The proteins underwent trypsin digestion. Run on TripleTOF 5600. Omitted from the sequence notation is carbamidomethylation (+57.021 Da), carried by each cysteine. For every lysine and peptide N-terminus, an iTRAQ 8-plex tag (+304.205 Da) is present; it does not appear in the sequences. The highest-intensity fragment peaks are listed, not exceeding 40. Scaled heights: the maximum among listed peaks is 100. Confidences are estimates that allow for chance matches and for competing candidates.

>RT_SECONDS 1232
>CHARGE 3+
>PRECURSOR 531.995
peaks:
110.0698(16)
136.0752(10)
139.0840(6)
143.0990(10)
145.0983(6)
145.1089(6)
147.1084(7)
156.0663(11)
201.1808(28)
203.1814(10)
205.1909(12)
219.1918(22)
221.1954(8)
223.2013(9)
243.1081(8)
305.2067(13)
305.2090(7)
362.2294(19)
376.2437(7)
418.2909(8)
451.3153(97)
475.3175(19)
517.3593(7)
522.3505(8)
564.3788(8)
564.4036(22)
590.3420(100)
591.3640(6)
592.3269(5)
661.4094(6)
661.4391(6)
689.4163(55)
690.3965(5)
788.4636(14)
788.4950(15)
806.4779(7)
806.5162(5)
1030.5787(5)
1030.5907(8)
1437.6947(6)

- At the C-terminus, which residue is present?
  It is lysine (K).

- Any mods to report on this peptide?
  No, there is none to report.

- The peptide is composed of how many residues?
  Length: 9 residues.

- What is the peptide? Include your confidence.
  GLDVVNQIK [99%]

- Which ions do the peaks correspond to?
  590.3420	b3
451.3153	y1
689.4163	b4
564.4036	y2
362.2294	b1
475.3175	b2
788.4950	b5
243.1081	int. NQ
806.5162	y4
1030.5787	b7